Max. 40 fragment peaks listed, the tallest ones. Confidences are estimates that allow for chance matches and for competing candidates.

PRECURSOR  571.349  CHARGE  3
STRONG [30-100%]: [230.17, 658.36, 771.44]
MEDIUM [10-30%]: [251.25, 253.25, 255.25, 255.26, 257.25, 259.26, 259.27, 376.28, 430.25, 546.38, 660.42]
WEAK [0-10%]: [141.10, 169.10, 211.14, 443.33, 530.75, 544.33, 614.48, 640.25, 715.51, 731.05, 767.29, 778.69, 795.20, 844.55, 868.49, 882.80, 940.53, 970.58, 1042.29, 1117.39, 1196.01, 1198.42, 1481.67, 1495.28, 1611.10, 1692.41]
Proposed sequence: [TMT6plex]-AEIDIPAINGLK[TMT6plex]
Estimated probability: 0.99
Modified residues: a TMT 6/10/11-plex tag on the N-terminus and a TMT 6/10/11-plex tag on K12
Elemental formula: C72[13C]8H136N16[15N]2O22
Calculated monoisotopic mass: 1711.0286 Da
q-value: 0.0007
Peaks accounted for: y(1) (376.28), y(3) (546.38), y(4) (660.42), y(6) (844.55), b(2) (430.25), b(4) (658.36), b(5) (771.44), b(6) (868.49), cleaved tag (230.17)

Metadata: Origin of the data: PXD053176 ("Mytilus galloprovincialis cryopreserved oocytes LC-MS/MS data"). Sampled organism(s): Mytilus galloprovincialis. Sample details: material: oocytes; multiplexed conditions: seawater control, DMSO 1.5 M, ethylene glycol 1.5 M, each cryoprotectant with flash freezing or monitored slow freezing; fraction: 5. Proteolytic enzyme: trypsin. Measurements were performed with LTQ Orbitrap Elite as the instrument.